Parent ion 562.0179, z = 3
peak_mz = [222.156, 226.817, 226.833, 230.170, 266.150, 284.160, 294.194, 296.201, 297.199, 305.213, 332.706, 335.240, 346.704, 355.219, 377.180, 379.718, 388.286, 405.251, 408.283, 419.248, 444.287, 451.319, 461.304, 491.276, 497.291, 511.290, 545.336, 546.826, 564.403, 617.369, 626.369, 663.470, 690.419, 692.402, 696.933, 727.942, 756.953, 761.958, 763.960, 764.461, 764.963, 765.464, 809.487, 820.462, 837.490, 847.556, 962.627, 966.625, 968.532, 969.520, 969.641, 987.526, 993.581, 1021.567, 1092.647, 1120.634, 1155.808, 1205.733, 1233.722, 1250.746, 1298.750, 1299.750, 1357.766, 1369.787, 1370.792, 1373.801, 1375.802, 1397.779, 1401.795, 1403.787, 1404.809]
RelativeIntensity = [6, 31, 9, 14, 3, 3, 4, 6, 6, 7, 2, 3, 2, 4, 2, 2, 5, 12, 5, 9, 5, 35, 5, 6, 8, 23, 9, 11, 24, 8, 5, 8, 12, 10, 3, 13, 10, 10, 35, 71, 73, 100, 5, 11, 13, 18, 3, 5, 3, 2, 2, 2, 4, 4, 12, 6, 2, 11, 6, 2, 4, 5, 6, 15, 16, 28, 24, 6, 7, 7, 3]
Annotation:
y1: 451.319
y2: 564.403
y3: 663.470
y5: 847.556
b3^2+: 355.219
b4: 837.490
b4^2+: 419.248
b6: 1021.567
b6^2+: 511.290
b7: 1120.634
b8: 1233.722
b8^2+: 617.369
b2-NH3: 545.336
b3-NH3: 692.402
b3-NH3^2+: 346.704
b4-NH3: 820.462
a6: 993.581
a7: 1092.647
a8: 1205.733
internal PSV-H2O: 266.150
internal PSV: 284.160
internal TFQ: 377.180
cleaved tag: 305.213
Putative peptide: [+304.2071]-RTFQPSVLK[+304.2071] 0.99
Modifications: a TMTpro tag on the N-terminus and a TMTpro tag on K9; Precursor error: -0.6 ppm; Bonds covered: 5 of 8; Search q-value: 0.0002; Residues the ladder does not order: R1-F3, P5-S6

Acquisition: The digestion used trypsin. The instrument used was Orbitrap Fusion Lumos.